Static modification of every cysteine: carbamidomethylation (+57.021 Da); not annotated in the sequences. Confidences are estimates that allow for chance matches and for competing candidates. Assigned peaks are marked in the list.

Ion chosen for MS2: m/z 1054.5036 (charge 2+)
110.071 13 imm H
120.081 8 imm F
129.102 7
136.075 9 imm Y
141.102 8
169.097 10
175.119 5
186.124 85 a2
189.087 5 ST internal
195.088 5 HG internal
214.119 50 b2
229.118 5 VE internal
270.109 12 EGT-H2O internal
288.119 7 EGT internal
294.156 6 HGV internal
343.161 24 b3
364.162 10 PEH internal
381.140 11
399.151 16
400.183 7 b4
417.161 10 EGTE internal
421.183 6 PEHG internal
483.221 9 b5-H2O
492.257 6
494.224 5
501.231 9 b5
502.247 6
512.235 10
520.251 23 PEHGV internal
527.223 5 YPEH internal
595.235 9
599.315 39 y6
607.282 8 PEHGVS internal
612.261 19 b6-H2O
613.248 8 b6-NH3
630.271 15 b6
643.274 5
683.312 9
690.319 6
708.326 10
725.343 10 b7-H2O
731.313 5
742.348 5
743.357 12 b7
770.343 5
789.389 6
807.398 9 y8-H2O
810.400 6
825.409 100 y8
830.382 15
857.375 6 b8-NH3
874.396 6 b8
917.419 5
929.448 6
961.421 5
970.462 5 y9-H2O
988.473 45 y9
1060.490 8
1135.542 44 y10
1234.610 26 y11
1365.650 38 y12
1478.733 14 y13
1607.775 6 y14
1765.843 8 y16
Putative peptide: NVEGTEIMVFYPEHGVSTV [very high, 99%]
Modified residues: none | Chemical formula: C94H142N22O31S | Error: -0.3 ppm | Share of listed intensity explained: 79% | Backbone bonds with an ion: 11 of 18 | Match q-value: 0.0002 | Neutral mass: 2106.993 Da | Residues the ladder does not order: N1-V2, P12-E13, H14-V19

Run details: Enzyme: trypsin. Instrument and fragmentation method: Orbitrap Exploris 480, HCD.